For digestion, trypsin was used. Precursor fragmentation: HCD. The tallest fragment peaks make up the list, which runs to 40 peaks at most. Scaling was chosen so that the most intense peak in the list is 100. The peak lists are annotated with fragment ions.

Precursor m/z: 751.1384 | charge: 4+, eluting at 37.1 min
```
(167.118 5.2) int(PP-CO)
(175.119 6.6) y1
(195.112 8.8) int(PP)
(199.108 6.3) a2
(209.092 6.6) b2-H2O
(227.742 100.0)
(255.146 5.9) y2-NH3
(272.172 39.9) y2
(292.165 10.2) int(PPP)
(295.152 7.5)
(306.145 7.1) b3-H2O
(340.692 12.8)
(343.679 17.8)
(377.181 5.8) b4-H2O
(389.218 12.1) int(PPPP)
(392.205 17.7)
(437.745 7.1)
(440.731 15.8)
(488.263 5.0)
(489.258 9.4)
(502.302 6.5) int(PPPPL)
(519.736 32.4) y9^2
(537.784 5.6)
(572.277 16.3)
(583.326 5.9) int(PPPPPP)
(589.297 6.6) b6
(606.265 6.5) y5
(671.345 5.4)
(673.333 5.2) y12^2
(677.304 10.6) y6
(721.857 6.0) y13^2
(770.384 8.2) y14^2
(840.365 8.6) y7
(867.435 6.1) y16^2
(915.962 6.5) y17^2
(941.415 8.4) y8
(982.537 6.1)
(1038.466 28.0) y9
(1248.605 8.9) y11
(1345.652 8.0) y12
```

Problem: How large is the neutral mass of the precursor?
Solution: The calculation (m/z − 1.00728) × 4 returns 3000.524 Da.

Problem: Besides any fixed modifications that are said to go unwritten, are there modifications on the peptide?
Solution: Yes, this peptide carries carbamidomethylation on C26.

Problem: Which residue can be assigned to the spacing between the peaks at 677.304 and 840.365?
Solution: The distance between the peaks is 163.061, which fits the residue mass of tyrosine (Y), 163.063.

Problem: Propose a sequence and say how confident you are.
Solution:
* EPPAPPPPPPPPPPPPPPPLPTYASC[+57.0215]SPR	firm

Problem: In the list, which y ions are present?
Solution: y1, y2, y5, y6, y7, y8, y9, y11, y12, y13, y14, y16 and y17.

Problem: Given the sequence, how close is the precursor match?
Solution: m/z (calc) = 751.1375; error = +1.2 ppm.